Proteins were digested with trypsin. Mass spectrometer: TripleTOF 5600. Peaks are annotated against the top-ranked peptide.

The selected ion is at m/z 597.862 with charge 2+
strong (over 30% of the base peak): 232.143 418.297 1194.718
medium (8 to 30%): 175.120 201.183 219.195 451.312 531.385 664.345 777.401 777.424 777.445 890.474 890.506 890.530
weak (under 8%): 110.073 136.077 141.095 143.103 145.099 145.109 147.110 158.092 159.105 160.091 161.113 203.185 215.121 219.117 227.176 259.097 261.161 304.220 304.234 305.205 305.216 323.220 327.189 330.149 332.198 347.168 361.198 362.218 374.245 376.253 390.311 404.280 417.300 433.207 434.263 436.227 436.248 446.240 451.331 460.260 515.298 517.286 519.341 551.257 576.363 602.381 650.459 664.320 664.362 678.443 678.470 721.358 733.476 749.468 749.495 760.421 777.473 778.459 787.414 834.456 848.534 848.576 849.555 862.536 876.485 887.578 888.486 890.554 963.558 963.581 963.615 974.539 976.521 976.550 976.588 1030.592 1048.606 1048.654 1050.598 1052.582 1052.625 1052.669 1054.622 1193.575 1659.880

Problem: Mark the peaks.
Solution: 1194.718 is precursor; 232.143 is y2; 418.297 is b1; 777.424 is y7; 664.345 is y6; 531.385 is b2; 175.120 is y1; 158.092 is y1-NH3; 678.443 is b3; 330.149 is y3-NH3; 332.198 is internal LFA; 963.581 is b6; 347.168 is y3; 390.311 is a1; 749.495 is b4; 305.216 is tag ion; 446.240 is y4; 650.459 is a3; 848.576 is b5; 433.207 is internal FAVD

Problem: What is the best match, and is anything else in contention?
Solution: (itraq8)-LLFAVDGR (0.99)

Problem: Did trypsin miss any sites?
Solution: Missed cleavages: none.

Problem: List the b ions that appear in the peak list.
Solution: b1, b2, b3, b4, b5 and b6.

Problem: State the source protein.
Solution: Omega-hydroxypalmitate O-feruloyl transferase (Ahy_B06g084679, A0A444YSI8), residues 290 to 297 (not unique: other genes encoding it, 2).